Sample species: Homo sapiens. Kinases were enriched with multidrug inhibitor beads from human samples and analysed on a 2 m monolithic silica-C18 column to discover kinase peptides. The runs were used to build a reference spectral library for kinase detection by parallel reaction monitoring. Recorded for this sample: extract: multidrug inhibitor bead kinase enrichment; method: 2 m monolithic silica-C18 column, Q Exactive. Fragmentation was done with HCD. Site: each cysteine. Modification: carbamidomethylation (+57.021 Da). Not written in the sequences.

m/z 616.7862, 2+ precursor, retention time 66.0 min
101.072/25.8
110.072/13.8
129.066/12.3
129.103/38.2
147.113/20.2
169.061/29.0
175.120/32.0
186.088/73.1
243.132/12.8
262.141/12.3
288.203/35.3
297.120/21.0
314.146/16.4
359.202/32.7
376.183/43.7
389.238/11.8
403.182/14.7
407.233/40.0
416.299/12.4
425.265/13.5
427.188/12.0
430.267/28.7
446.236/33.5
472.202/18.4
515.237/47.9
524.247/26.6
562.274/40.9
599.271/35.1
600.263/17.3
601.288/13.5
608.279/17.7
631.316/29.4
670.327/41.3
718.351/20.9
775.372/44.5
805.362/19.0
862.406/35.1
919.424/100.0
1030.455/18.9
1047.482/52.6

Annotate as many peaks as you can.
175.120 -> y1, 359.202 -> y3, 446.236 -> y4, 631.316 -> y6, 718.351 -> y7, 775.372 -> y8, 862.406 -> y9, 919.424 -> y10, 1047.482 -> y11, 524.247 -> y11++, 186.088 -> b2, 314.146 -> b3, 1030.455 -> y11-NH3, 515.237 -> y11-H2O++, 169.061 -> b2-NH3, 297.120 -> b3-NH3, 608.279 -> precursor-NH3++, 101.072 -> immonium Q

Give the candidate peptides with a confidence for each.
GQQGSGSGQSPSR
Confidence: 99%

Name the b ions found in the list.
b2 and b3.

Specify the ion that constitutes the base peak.
m/z 919.424 = y10; the last 10 residues (GSGSGQSPSR), charge 1+.